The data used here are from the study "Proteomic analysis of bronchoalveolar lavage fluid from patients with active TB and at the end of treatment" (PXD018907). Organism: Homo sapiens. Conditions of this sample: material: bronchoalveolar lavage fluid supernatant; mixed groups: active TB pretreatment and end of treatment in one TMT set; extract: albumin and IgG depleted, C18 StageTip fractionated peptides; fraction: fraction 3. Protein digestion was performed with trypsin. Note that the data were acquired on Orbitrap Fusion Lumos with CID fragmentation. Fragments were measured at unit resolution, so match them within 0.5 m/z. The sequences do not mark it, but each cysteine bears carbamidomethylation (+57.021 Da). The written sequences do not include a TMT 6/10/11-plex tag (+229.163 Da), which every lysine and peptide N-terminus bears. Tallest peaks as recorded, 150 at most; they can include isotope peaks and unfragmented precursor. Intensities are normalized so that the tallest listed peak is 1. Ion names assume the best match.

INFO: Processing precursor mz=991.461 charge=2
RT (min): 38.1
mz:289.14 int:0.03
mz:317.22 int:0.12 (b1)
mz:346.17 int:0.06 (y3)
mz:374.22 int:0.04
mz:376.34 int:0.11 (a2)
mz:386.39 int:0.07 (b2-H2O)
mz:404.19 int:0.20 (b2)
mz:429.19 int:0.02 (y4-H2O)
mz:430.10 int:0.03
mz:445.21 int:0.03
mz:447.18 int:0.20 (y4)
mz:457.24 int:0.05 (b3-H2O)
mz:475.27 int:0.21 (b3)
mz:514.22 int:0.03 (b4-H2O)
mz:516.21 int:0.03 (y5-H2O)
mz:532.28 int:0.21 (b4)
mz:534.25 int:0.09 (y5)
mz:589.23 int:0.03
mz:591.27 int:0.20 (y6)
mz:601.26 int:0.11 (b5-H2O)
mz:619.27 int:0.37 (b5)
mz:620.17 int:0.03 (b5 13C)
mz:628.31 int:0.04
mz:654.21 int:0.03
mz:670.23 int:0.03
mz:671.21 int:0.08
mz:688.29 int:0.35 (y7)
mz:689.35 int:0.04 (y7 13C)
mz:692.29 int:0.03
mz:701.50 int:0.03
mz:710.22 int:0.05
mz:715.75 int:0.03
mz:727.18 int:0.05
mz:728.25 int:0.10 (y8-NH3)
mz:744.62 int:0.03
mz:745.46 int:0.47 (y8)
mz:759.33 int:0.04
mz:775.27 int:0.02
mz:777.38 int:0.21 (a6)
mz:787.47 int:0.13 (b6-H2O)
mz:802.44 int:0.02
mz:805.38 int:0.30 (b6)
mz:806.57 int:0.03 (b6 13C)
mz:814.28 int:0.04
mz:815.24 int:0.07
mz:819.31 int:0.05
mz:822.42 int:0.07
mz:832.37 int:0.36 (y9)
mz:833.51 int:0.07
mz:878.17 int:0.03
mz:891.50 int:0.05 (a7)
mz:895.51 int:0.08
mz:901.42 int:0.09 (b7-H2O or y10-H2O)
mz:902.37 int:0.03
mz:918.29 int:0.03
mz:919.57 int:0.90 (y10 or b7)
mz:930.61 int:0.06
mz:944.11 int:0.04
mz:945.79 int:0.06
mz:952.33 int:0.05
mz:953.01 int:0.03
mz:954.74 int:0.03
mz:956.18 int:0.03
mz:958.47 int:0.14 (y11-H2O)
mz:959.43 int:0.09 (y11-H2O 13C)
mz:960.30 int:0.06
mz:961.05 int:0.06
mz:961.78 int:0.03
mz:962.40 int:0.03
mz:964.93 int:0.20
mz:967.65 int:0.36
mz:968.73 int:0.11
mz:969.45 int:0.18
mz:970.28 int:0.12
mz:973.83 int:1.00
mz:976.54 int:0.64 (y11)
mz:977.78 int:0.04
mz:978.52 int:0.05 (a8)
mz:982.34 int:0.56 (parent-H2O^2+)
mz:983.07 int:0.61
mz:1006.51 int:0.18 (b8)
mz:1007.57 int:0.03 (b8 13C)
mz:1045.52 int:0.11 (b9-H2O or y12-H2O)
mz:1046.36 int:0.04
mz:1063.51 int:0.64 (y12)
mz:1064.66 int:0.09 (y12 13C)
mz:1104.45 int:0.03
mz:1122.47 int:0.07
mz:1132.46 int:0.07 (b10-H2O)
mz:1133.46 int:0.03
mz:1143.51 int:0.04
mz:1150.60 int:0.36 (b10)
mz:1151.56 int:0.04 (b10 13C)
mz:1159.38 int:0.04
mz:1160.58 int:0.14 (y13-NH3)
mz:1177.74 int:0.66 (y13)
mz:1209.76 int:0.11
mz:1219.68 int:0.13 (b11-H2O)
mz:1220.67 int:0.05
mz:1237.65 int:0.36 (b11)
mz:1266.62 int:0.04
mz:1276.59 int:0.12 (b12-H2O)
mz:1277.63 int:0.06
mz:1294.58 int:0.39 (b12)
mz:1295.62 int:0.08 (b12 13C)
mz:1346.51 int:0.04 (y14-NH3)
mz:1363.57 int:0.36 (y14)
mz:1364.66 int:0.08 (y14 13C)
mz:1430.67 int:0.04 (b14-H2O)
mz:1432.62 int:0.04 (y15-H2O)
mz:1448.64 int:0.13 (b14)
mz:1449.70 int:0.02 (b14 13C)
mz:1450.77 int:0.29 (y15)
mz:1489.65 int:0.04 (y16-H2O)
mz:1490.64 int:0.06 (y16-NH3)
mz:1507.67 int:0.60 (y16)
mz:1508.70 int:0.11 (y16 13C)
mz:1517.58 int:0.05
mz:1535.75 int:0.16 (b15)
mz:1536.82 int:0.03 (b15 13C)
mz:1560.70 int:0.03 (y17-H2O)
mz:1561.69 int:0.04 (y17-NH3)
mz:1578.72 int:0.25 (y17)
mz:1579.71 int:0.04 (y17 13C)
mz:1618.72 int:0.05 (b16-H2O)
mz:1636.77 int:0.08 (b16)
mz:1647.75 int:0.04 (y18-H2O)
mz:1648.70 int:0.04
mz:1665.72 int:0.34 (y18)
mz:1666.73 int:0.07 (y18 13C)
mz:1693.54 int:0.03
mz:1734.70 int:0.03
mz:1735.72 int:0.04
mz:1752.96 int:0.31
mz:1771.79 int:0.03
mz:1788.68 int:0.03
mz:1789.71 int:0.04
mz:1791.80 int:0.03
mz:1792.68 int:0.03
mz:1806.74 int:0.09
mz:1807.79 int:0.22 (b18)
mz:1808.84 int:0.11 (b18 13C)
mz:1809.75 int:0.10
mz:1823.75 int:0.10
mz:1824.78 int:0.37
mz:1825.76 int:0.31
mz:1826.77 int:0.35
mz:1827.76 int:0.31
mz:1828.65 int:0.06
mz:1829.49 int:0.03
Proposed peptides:
  SSAGSWNSGSSGPGSTGNR	0.99
Explained intensity: 65%; Bond coverage: 16 of 18; Protein match: Fibrinogen alpha chain (FGA, P02671); Location: 290-308; Termini: one end was not made by the enzyme; Residues whose order the peaks leave open: G9-S10, G17-N18